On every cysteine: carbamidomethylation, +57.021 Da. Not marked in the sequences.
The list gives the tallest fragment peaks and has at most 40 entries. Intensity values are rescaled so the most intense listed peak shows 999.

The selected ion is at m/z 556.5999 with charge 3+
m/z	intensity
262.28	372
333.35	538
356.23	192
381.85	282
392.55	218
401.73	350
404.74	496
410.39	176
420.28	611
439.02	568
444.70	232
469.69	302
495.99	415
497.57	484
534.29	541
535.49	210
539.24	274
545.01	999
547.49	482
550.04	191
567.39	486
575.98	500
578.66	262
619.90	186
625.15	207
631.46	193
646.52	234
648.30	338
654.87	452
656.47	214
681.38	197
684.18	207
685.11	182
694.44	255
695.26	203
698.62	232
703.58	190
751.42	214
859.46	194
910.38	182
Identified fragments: y(2) = 262.28, y(3) = 333.35, y(7) 2+ = 381.85, b(8)-H3PO4 2+ = 404.74, y(8) 2+ = 410.39, y(4) = 420.28, y(9) 2+ = 439.02, y(5) = 534.29, y(5) isotope = 535.49, b(11)-H3PO4 2+ = 575.98, y(11) 2+ = 578.66, b(11) 2+ = 625.15, y(6) = 648.30, b(13)-H3PO4 2+ = 654.87, b(6)-H3PO4 = 694.44, b(14)-H3PO4 2+ = 698.62, b(7)-H3PO4 = 751.42, y(9)-NH3 = 859.46
Candidates:
1) LERLS[Phospho]IGGNNNSASR (secure, 99%)
Elemental formula: C63H111N24O27P | Calculated mass: 1666.7788 Da | Bonds covered: 9 of 14 | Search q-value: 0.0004 | Neutral mass: 1666.778 Da | Order not fixed by the main ion series: L1-L4, S5-I6, S14-R15

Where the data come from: The study asks which phosphorylation events depend on the kinase TAR1 in Chlamydomonas reinhardtii under photoautotrophic nitrogen-deficient conditions with air containing 5% CO2. Wild type, the tar1-1 mutant and a third line (C1, probably a complemented line) were sampled at 0, 0.5 and 6 h, with four replicates each, for phosphoproteomics. Sample conditions: organism: Chlamydomonas reinhardtii; material: cells; genotype: wild type; medium: photoautotrophic, nitrogen-deficient, air with 5% CO2. Proteins were cut into peptides with trypsin. Source instrument: LTQ Orbitrap. The fragment scans are low resolution (about ±0.5 m/z).